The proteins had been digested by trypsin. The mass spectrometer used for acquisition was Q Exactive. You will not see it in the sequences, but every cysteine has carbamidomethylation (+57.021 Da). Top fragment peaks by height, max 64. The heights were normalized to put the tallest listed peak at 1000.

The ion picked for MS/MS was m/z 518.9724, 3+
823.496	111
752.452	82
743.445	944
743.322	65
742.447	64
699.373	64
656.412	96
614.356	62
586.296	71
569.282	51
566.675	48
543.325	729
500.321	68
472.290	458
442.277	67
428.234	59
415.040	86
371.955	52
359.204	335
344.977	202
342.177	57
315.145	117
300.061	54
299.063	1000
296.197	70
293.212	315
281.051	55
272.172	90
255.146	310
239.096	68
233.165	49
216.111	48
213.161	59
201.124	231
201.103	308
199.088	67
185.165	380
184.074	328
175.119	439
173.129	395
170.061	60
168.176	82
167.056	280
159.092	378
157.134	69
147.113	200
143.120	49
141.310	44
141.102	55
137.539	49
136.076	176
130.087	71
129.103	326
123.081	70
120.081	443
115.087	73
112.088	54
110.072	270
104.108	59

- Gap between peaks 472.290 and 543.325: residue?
  With a residue mass of 71.037, alanine (A) matches the gap of 71.035.

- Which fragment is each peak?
  y7 (743.445); y5 (543.325); y4 (472.290); y1 (175.119); a2 (173.129); W immonium (159.092); y3 (359.204); y2-NH3 (255.146); b2 (201.124); internal WQ (315.145); y6 (656.412); y2 (272.172); b3-H2O (296.197); b6 (699.373); y3-NH3 (342.177); R-NH3 immonium (112.088)

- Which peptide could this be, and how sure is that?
  LSLWQAISLALSPR 0.99

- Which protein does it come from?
  Vacuolar protein sorting protein Vps66 (NCU04580, Q1K657), residues 140 to 153.

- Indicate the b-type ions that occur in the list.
  b2 and b6.

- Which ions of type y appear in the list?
  y1, y2, y3, y4, y5, y6 and y7.